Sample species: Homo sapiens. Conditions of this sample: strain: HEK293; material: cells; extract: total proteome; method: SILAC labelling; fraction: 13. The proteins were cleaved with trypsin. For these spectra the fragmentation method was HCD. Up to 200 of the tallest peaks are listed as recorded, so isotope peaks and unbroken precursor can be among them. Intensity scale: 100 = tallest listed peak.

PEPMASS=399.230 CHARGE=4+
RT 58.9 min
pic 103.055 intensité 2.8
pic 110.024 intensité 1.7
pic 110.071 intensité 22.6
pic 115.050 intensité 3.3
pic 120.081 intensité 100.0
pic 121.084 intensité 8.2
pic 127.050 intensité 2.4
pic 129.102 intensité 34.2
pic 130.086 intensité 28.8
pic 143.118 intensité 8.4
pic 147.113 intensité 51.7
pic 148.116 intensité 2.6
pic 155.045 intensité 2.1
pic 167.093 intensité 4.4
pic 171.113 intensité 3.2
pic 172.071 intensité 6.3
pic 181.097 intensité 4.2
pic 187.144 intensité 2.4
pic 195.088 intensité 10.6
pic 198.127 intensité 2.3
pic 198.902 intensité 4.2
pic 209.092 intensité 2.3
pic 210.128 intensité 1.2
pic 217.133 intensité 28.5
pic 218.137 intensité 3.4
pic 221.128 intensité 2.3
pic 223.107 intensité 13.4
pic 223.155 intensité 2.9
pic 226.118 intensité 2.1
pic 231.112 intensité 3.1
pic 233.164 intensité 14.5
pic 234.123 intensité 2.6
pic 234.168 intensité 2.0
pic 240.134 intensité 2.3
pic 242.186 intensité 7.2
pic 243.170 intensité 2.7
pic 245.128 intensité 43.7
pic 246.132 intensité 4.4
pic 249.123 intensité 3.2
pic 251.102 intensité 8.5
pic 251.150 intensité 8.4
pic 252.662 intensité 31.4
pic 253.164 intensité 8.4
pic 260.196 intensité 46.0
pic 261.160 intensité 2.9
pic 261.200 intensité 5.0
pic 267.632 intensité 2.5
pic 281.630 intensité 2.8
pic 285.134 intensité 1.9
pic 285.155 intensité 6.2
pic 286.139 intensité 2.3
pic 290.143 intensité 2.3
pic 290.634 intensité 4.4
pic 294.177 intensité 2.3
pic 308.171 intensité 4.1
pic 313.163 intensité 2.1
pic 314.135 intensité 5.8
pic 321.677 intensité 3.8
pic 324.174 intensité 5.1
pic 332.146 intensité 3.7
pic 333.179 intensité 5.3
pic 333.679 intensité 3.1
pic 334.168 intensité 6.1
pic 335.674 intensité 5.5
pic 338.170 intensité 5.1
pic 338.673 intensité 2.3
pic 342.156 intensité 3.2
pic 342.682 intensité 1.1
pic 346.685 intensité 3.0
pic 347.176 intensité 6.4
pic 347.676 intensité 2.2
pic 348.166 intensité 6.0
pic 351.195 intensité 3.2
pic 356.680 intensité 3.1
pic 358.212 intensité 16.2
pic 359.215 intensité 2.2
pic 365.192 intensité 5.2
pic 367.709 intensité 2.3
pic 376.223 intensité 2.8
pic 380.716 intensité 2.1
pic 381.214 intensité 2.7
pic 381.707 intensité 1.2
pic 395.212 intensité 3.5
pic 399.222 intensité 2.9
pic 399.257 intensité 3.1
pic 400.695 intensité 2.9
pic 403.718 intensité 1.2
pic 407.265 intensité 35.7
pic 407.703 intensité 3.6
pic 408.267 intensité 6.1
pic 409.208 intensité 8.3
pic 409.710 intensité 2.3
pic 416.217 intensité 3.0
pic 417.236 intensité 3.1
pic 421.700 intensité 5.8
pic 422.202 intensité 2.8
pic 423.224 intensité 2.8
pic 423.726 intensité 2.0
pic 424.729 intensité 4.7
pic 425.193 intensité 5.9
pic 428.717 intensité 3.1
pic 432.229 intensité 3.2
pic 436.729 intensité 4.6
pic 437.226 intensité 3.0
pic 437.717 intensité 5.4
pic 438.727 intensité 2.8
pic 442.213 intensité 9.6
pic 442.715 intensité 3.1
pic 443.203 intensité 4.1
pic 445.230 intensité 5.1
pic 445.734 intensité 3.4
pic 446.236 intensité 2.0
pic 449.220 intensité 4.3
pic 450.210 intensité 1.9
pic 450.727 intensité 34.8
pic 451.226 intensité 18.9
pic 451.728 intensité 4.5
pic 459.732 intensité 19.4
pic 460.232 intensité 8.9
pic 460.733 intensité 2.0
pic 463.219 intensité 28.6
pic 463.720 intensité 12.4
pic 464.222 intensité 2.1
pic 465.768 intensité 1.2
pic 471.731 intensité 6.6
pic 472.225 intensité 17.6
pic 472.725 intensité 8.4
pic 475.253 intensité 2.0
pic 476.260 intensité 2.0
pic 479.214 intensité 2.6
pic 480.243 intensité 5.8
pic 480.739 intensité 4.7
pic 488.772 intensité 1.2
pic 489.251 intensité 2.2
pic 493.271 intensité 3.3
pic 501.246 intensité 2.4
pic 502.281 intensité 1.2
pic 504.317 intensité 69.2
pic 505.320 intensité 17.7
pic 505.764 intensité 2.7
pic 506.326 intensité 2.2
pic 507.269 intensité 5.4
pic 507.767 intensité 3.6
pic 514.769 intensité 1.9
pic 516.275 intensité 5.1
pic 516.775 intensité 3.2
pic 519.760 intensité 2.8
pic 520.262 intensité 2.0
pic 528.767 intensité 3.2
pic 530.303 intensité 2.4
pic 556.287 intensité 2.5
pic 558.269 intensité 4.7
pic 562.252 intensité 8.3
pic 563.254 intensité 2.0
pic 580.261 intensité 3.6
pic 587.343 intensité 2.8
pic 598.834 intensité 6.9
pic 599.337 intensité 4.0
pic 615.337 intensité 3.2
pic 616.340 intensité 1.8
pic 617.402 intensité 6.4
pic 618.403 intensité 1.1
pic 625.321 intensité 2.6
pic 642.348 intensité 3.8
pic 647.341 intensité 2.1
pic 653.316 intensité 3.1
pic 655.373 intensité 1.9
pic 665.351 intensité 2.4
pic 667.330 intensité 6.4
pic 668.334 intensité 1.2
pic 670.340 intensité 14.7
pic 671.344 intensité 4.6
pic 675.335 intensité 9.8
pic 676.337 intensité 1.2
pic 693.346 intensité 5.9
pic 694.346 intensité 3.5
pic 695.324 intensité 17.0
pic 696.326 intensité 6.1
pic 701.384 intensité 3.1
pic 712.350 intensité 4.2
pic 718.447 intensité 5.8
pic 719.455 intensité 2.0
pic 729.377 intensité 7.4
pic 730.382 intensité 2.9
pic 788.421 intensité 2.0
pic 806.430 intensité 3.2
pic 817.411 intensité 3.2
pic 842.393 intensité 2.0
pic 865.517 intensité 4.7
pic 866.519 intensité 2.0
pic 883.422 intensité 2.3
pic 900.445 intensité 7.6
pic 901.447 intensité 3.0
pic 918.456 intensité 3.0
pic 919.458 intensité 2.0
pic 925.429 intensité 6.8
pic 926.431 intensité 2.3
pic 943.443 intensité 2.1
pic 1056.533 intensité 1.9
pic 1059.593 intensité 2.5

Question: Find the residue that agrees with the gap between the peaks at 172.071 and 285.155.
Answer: The two peaks differ by 113.084; this matches leucine or isoleucine (L/I), residue mass 113.084.

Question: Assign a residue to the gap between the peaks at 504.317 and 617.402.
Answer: The two peaks differ by 113.085; this matches leucine or isoleucine (L/I), residue mass 113.084.

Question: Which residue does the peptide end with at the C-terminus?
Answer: Lysine, i.e. K.

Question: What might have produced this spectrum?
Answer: NGLLHGHFTLPFLK (90%)

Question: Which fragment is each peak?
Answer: 147.11: y1 | 260.20: y2 | 407.27: y3 | 504.32: y4 | 252.66: y4++ | 617.40: y5 | 718.45: y6 | 865.52: y7 | 1059.59: y9 | 530.30: y9++ | 598.83: y10++ | 655.37: y11++ | 172.07: b2 | 285.16: b3 | 729.38: b7 | 365.19: b7++ | 438.73: b8++ | 489.25: b9++ | 129.10: y1-H2O | 130.09: y1-NH3 | 242.19: y2-H2O | 243.17: y2-NH3 | 155.05: b2-NH3 | 381.21: b4-NH3 | 712.35: b7-NH3 | 356.68: b7-NH3++ | 480.24: b9-H2O++ | 480.74: b9-NH3++ | 701.38: a7 | 143.12: internal-GL-CO | 167.09: internal-HG-CO | 171.11: internal-GL | 195.09: internal-HG | 217.13: internal-PF-CO | 221.13: internal-FT-CO | 223.16: internal-LH-CO | 231.11: internal-FT-H2O | 233.16: internal-FL-CO | 245.13: internal-PF | 249.12: internal-FT | 251.15: internal-LH | 261.16: internal-FL | 285.13: internal-HF | 308.17: internal-LHG | 332.15: internal-HGH | 342.16: internal-GHF | 358.21: internal-LPF | 443.20: internal-GHFT | 445.23: internal-LHGH | 479.21: internal-HGHF | 110.07: Imm-H | 120.08: Imm-F | 121.08: Imm-F M+1 | 148.12: y1 M+1 | 218.14: internal-PF-CO M+1 | 234.17: internal-FL-CO M+1 | 246.13: internal-PF M+1 | 253.16: y4++ M+1 | 261.20: y2 M+1 | 359.22: internal-LPF M+1 | 408.27: y3 M+1 | 446.24: internal-LHGH M+1 | 505.32: y4 M+1 | 506.33: y4 M+2 | 599.34: y10++ M+1 | 618.40: y5 M+1 | 719.46: y6 M+1 | 730.38: b7 M+1 | 866.52: y7 M+1

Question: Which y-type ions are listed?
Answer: y1, y2, y3, y4, y5, y6, y7, y9, y10 and y11.